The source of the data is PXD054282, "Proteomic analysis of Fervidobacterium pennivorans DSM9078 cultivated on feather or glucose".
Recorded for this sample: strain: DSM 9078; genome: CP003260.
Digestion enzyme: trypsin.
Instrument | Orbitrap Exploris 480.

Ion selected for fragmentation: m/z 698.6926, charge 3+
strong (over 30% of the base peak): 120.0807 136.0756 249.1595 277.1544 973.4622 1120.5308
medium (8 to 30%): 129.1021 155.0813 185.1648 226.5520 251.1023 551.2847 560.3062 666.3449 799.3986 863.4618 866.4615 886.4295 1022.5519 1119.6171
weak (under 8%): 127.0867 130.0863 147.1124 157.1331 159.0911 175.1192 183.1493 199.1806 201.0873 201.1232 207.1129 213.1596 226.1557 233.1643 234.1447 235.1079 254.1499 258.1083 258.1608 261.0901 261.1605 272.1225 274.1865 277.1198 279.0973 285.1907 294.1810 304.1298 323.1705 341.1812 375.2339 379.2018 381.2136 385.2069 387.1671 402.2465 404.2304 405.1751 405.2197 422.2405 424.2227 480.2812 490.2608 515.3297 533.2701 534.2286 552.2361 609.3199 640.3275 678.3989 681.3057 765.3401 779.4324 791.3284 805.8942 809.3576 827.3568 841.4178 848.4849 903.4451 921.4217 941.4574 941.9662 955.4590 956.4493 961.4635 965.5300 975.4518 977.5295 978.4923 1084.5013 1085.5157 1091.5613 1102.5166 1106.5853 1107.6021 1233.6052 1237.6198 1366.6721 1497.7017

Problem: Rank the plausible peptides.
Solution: VLAEALMEMKDPYIDTVR [0.99]

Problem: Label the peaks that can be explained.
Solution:
imm(Y): 136.0756
y(1): 175.1192
a(2): 185.1648
b(2): 213.1596
y(2): 274.1865
y(3): 375.2339
y(4): 490.2608
y(13) 2+: 805.8942
y(14) 2+: 841.4178
y(7): 863.4618
y(16) 2+: 941.4574
y(16) 2+ M+1: 941.9662
y(8)-NH3: 961.4635
y(8): 978.4923
y(9): 1106.5853
y(10): 1237.6198
y(11): 1366.6721
y(12): 1497.7017
Probable co-eluting peptide: YLFSSTFEQFK/2 at m/z 698.84, with y(1) 147.1124, b(2) 277.1544, y(2) 294.1810, y(3) 422.2405, b(3) 424.2227, y(4) 551.2847, y(6) 799.3986, y(7) 886.4295, y(8) 973.4622, b(8) 975.4518, y(9) 1120.5308